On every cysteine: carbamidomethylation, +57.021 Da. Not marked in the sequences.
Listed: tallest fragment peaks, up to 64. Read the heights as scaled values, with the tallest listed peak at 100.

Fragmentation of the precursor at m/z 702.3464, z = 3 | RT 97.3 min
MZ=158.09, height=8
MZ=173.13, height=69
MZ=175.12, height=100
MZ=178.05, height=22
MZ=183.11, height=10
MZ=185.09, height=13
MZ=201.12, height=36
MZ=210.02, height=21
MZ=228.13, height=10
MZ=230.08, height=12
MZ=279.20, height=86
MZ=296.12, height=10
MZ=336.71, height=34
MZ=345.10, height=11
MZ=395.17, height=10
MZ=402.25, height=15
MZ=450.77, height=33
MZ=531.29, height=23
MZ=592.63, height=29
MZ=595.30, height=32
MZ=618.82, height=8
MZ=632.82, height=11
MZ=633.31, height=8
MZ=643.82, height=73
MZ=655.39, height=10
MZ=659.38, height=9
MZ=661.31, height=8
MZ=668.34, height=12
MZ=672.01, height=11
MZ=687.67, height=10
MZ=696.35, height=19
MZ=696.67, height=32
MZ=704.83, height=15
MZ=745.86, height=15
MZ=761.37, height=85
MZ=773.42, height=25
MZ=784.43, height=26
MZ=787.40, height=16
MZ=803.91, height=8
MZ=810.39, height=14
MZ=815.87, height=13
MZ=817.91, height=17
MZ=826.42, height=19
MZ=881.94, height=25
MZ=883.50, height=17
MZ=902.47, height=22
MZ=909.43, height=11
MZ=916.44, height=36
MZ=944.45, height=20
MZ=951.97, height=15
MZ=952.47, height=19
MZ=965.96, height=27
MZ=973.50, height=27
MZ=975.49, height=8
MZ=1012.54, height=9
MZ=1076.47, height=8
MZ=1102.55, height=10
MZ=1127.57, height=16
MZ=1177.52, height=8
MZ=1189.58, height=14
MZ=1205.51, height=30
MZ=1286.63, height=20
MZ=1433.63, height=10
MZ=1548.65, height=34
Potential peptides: {"SLERETAECEVEDRLLR": "confident, 99%"}
PTMs: only the fixed ones | Elemental formula: C85H145N27O33S | Calculated monoisotopic mass: 2104.0219 Da | Precursor mass error: -2.1 ppm | Backbone bonds with an ion: 12 of 16 | Taxon: Leishmania tarentolae
Identified fragments:
| m/z | ion |
|---|---|
| 158.09 | y1-NH3 |
| 173.13 | a2 |
| 175.12 | y1 |
| 183.11 | b2-H2O |
| 201.12 | b2 |
| 279.20 | y4++ |
| 336.71 | y5++ |
| 450.77 | y7++ |
| 592.63 | y14+++ |
| 595.30 | y9++ |
| 655.39 | y5-NH3 |
| 696.35 | parent-H2O+++ |
| 696.67 | parent-NH3+++ |
| 745.86 | y12++ |
| 784.43 | y6-NH3 |
| 787.40 | b7 |
| 810.39 | y13++ |
| 883.50 | y7-NH3 |
| 909.43 | b15++ |
| 916.44 | b8 |
| 944.45 | y15-NH3++ |
| 965.96 | b16++ |
| 1012.54 | y8-NH3 |
| 1076.47 | b9 |
| 1177.52 | a10 |
| 1205.51 | b10 |
| 1548.65 | b13 |

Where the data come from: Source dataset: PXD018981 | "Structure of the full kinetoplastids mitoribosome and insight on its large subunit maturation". Species listed for the study: Leishmania tarentolae and Trypanosoma cruzi cruzi. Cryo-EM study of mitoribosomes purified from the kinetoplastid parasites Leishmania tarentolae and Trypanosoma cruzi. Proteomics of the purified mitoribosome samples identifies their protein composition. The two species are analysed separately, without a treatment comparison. Digestion enzyme: trypsin. Instrument: Q Exactive; fragmentation: HCD.